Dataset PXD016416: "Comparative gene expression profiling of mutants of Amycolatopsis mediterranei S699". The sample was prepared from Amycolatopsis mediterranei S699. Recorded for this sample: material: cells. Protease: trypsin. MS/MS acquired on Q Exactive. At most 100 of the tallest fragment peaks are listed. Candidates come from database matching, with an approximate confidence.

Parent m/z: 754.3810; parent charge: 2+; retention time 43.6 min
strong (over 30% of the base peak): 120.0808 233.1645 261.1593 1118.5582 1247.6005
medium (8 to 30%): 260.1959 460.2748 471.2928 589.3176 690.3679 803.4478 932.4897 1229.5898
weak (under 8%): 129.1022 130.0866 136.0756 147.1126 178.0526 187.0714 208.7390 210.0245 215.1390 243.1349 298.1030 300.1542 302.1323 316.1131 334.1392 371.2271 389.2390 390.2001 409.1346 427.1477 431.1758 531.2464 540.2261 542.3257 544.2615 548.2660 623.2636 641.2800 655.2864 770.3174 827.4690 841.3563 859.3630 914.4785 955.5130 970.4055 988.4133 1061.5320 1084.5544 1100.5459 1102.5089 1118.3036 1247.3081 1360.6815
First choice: FLEGEELTEAEIK (very strong)
Mods: none | Chemical formula: C67H106N14O25 | Monoisotopic mass: 1506.7454 Da | Precursor error: +1.4 ppm | Protein's organism: Amycolatopsis mediterranei | Measured neutral mass: 1506.747 Da | Order not fixed by the main ion series: none
Peaks accounted for: {"120.0808": "imm. F", "129.1022": "y1-H2O", "130.0866": "y1-NH3", "147.1126": "y1", "187.0714": "internal EG", "215.1390": "internal LT", "233.1645": "a2", "243.1349": "internal LE", "260.1959": "y2", "261.1593": "b2", "298.1030": "internal EGE-H2O", "300.1542": "internal LEG", "302.1323": "internal TEA", "316.1131": "internal EGE", "371.2271": "y3-H2O", "389.2390": "y3", "390.2001": "b3", "431.1758": "internal TEAE", "460.2748": "y4", "589.3176": "y5", "690.3679": "y6", "803.4478": "y7", "914.4785": "y8-H2O", "932.4897": "y8", "1061.5320": "y9", "1100.5459": "y10-H2O", "1118.5582": "y10", "1229.5898": "y11-H2O", "1247.6005": "y11", "1360.6815": "y12"}